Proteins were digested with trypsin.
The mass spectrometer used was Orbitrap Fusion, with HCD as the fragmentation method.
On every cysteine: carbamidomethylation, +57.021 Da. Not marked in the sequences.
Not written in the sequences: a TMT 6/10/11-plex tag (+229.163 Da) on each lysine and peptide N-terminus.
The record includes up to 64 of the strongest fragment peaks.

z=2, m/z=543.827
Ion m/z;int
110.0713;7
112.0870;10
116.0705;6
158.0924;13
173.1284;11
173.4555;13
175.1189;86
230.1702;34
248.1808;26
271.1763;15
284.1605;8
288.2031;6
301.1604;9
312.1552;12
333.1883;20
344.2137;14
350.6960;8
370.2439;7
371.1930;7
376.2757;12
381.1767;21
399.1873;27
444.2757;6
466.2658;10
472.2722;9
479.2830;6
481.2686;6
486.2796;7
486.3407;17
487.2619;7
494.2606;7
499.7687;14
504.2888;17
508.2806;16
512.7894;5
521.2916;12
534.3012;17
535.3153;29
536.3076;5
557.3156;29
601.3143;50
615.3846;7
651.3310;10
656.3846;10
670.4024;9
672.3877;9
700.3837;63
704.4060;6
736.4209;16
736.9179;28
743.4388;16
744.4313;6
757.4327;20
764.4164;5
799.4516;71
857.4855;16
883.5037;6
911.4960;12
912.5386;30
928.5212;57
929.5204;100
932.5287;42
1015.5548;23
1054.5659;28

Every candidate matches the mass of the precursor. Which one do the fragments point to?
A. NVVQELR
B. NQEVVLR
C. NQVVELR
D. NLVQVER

B; NQEVVLR. Series b and y, matched ions: 7 for A, 11 for B, 9 for C and 4 for D.

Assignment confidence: 0.99
Marked peaks:
y1 +R 175.1189
y2 +L 288.2031
y4 +VV 486.3407
y5 +E 615.3846
y6 +Q 743.4388
b1 +N 344.2137
b2 +Q 472.2722
b3 +E 601.3143
b4 +V 700.3837
b5 +V 799.4516
b6 +L 912.5386
y1-NH3 158.0924
y2-NH3 271.1763
y3-NH3 370.2439
a2 444.2757
a4 672.3877
prec-NH3++ 535.3153
immonium R-NH3 112.0870
cleaved tag 230.1702